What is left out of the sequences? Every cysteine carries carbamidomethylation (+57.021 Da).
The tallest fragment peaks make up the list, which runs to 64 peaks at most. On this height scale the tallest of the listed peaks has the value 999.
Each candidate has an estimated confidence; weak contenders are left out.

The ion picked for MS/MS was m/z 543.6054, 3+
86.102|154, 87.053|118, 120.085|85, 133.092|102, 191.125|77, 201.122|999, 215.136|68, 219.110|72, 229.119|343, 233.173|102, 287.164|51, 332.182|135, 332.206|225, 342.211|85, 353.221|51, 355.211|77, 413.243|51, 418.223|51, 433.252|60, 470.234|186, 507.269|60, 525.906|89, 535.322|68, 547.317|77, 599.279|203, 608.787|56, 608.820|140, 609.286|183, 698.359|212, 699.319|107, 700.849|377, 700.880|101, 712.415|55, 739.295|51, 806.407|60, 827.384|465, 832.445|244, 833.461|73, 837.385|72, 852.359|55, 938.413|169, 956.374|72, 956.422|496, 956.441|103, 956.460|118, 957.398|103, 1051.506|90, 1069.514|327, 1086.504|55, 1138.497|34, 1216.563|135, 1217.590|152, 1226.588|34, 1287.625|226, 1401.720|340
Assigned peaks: 355.21 is y3 | 470.23 is y4 | 599.28 is y5 | 698.36 is y6 | 827.38 is y7 | 956.44 is y8 | 1069.51 is y9 | 1216.56 is y10 | 608.79 is y10(2+) | 1287.63 is y11 | 700.85 is y12(2+) | 229.12 is b2 | 413.24 is b4 | 938.41 is y8-H2O | 1051.51 is y9-H2O | 201.12 is a2
Best match: DILAFLEEVEN(deam)HAK - 98%
Mods: deamidation on N11; Share of listed intensity explained: 48%; Backbone bonds with an ion: 10 of 13; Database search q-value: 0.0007; Neutral mass: 1627.794 Da; Residues the ladder does not order: D1-I2, H12-K14

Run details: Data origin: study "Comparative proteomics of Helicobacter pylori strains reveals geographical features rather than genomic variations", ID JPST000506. Conditions of this sample: organism: Helicobacter pylori. The proteins were cleaved with trypsin.